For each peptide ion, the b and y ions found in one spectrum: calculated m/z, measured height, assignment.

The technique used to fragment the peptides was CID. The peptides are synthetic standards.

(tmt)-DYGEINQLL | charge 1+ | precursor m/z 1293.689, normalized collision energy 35
[508.2605, 6] b2
[565.2819, 8] b3
[694.3245, 40] b4
[807.4086, 35] b5
[921.4515, 33] b6
[949.4989, 3] y8
[1049.5101, 82] b7
[1162.5941, 100] b8

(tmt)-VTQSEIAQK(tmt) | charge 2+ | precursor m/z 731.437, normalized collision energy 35
[329.2386, 44] b1
[344.7314, 4] y4^2+
[376.2757, 91] y1
[430.2863, 20] b2
[504.3343, 31] y2
[558.3448, 31] b3
[567.3218, 13] y8^2+
[575.3714, 78] y3
[645.3769, 44] b4
[688.4555, 91] y4
[774.4195, 64] b5
[817.4981, 20] y5
[887.5035, 49] b6
[904.5301, 53] y6
[958.5406, 40] b7
[1032.5887, 24] y7
[1086.5992, 38] b8
[1133.6364, 100] y8

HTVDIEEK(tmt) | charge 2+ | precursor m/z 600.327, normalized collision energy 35
[227.1082, 2] b4^2+
[239.1139, 53] b2
[338.1823, 10] b3
[374.2261, 1] y4^2+
[376.2757, 65] y1
[412.6929, 1] b7^2+
[431.7396, 2] y5^2+
[453.2092, 34] b4
[481.2738, 18] y6^2+
[505.3183, 47] y2
[531.7977, 5] y7^2+
[566.2933, 50] b5
[634.3609, 70] y3
[695.3359, 19] b6
[747.4450, 57] y4
[824.3785, 23] b7
[862.4719, 51] y5
[961.5403, 100] y6
[1062.5880, 20] y7

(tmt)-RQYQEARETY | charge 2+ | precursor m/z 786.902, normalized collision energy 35
[386.2713, 13] b1
[467.7508, 6] b5^2+
[503.2694, 5] b6^2+
[514.3299, 5] b2
[568.2725, 4] y4
[581.3199, 36] b7^2+
[594.2700, 1] y9^2+
[639.3097, 100] y5
[645.8412, 45] b8^2+
[677.3932, 10] b3
[696.3651, 46] b9^2+
[768.3522, 35] y6
[805.4518, 10] b4
[896.4108, 5] y7
[934.4944, 82] b5
[1005.5315, 5] b6
[1059.4741, 9] y8
[1187.5327, 21] y9

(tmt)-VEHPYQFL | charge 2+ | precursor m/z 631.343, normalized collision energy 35
[279.1703, 1] y2
[329.2386, 1] b1
[346.7001, 2] b4^2+
[407.2289, 3] y3
[428.2318, 15] b5^2+
[458.2812, 6] b2
[492.2610, 100] b6^2+
[565.7952, 88] b7^2+
[570.2922, 1] y4
[595.3401, 54] b3
[667.3450, 18] y5
[692.3929, 2] b4
[804.4039, 1] y6
[855.4562, 19] b5
[983.5148, 3] b6

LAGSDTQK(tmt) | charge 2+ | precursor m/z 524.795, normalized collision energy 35
[185.1284, 11] b2
[242.1499, 9] b3
[329.1819, 10] b4
[360.7081, 17] y4^2+
[376.2757, 100] y1
[404.2241, 7] y5^2+
[432.7349, 91] y6^2+
[444.2089, 42] b5
[468.2534, 41] y7^2+
[504.3343, 67] y2
[545.2566, 14] b6
[605.3820, 62] y3
[673.3151, 27] b7
[720.4089, 37] y4
[807.4410, 12] y5
[864.4624, 32] y6
[935.4995, 2] y7

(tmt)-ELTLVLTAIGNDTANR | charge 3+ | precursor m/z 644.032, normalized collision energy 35
[231.1270, 2] y4^2+
[289.1619, 7] y2
[345.6619, 6] y6^2+
[359.2128, 4] b1
[360.1990, 11] y3
[430.7147, 11] y8^2+
[461.2467, 15] y4
[466.2332, 4] y9^2+
[472.2969, 6] b2
[516.7571, 9] y10^2+
[573.3445, 17] b3
[576.2736, 19] y5
[622.8333, 24] y12^2+
[686.4286, 6] b4
[690.3165, 30] y6
[747.3380, 100] y7
[785.4970, 31] b5
[786.4412, 17] y15^2+
[860.4221, 39] y8
[898.5811, 11] b6
[931.4592, 9] y9
[999.6288, 4] b7
[1032.5068, 6] y10
[1070.6659, 9] b8
[1183.7500, 2] b9

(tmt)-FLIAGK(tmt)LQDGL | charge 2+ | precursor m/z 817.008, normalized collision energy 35
[377.2386, 8] b1
[490.3227, 11] b2
[545.2930, 6] y5
[601.4073, 7] b7^2+
[603.4067, 11] b3
[665.4366, 13] b8^2+
[674.4438, 9] b4
[722.9500, 100] b9^2+
[731.4653, 2] b5
[751.4608, 20] b10^2+
[902.5508, 1] y6
[959.5723, 9] y7
[1030.6094, 12] y8
[1088.7233, 2] b6
[1143.6935, 7] y9
[1256.7776, 5] y10

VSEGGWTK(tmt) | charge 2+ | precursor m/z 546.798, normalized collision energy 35
[187.1077, 3] b2
[316.1503, 3] b3
[360.7157, 8] y4^2+
[373.1718, 5] b4
[376.2757, 61] y1
[389.2265, 3] y5^2+
[430.1932, 12] b5
[453.7478, 25] y6^2+
[477.3234, 100] y2
[497.2638, 31] y7^2+
[616.2725, 23] b6
[663.4027, 28] y3
[717.3203, 8] b7
[720.4242, 19] y4
[777.4457, 31] y5
[906.4882, 5] y6

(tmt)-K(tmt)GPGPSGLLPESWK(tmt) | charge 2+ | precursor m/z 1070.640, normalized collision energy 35
[376.2757, 13] y1
[520.3187, 2] b7^2+
[562.3550, 13] y2
[576.8607, 5] b8^2+
[587.4281, 44] b1
[633.4027, 6] b9^2+
[644.4496, 21] b2
[649.3871, 29] y3
[741.5023, 2] b3
[746.4504, 3] b11^2+
[777.4299, 3] y13^2+
[778.4297, 3] y4
[789.9664, 3] b12^2+
[798.5238, 8] b4
[875.4824, 100] y5
[883.0061, 6] b13^2+
[895.5765, 2] b5
[982.6086, 13] b6
[988.5665, 21] y6
[1039.6300, 90] b7
[1101.6505, 6] y7
[1152.7141, 24] b8
[1158.6720, 10] y8
[1245.7041, 3] y9
[1265.7982, 84] b9
[1342.7568, 13] y10
[1399.7783, 6] y11
[1491.8936, 29] b11
[1496.8311, 19] y12
[1553.8525, 52] y13
[1578.9255, 8] b12
[1765.0049, 13] b13

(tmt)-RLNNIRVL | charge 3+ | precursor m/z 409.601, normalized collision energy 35
[132.1019, 25] y1
[307.2028, 25] b3^2+
[364.2242, 100] b4^2+
[387.2714, 100] y3
[420.7663, 50] b5^2+
[421.2664, 25] y7^2+
[499.3554, 75] b2
[500.3555, 100] y4
[548.3511, 75] b7^2+
[614.3984, 25] y5

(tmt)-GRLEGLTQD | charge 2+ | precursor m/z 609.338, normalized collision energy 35
[262.1034, 3] y2
[287.1917, 2] b1
[343.2133, 18] b4^2+
[363.1510, 7] y3
[371.7241, 6] b5^2+
[428.2661, 10] b6^2+
[443.2928, 9] b2
[466.2458, 2] y8^2+
[478.7899, 14] b7^2+
[542.8193, 100] b8^2+
[556.3768, 4] b3
[685.4194, 11] b4
[742.4409, 3] b5
[775.3832, 1] y7
[855.5250, 10] b6
[931.4843, 1] y8
[956.5726, 6] b7